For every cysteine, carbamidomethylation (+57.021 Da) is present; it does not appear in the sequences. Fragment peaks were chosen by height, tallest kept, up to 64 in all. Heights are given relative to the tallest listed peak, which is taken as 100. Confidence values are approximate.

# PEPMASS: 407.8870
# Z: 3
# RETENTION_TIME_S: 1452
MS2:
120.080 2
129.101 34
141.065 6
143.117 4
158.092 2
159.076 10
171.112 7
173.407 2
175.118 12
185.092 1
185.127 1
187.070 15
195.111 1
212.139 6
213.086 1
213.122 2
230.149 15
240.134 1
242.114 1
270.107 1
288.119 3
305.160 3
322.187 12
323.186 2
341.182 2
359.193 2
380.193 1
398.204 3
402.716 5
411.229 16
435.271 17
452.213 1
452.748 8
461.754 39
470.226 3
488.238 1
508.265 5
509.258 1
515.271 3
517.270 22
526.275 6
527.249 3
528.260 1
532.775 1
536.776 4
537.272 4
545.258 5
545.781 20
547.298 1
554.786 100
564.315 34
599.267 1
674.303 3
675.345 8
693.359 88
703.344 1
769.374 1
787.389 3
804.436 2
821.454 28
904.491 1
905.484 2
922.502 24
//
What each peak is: 175.118 [y1 +R], 322.187 [y2 +F], 435.271 [y3 +L], 564.315 [y4 +E], 693.359 [y5 +E], 821.454 [y6 +K], 411.229 [y6²⁺], 922.502 [y7 +T], 461.754 [y7²⁺], 526.275 [y8²⁺ +E], 554.786 [y9²⁺ +G], 171.112 [b2 +LG], 787.389 [b7], 158.092 [y1-NH3], 305.160 [y2-NH3], 675.345 [y5-H2O], 804.436 [y6-NH3], 402.716 [y6-NH3²⁺], 904.491 [y7-H2O], 905.484 [y7-NH3], 452.748 [y7-H2O²⁺], 517.270 [y8-H2O²⁺], 545.781 [y9-H2O²⁺], 769.374 [b7-H2O], 515.271 [b9-H2O²⁺], 143.117 [a2], 159.076 [int(GE-CO)], 187.070 [int(GE)], 212.139 [int(TK-H2O)], 230.149 [int(TK)], 270.107 [int(GET-H2O)], 288.119 [int(GET)], 341.182 [int(ETK-H2O)], 359.193 [int(ETK)], 488.238 [int(ETKE)], 120.080 [immonium F]
Matches:
#1 LGETKEELFR, probability 99%
Mods: none
Molecular formula: C54H88N14O18
Calculated monoisotopic mass: 1220.6401 Da
Precursor mass error: -0.8 ppm
Backbone bonds with an ion: 9 of 9
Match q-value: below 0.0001
Source protein: Large ribosomal subunit protein uL29 (rpmC, A0A0D8FWY2)
Location: 19-28
Organism: Ferrimicrobium acidiphilum
Measured neutral mass: 1220.639 Da

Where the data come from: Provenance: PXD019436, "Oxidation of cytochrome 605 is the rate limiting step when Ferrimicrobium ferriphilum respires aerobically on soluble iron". Organism of origin: Ferrimicrobium acidiphilum DSM 19497. Sample conditions: strain: DSM 19497; material: cells. Proteins were subjected to digestion with trypsin. The measurements used Orbitrap Fusion as the mass spectrometer and HCD for fragmentation.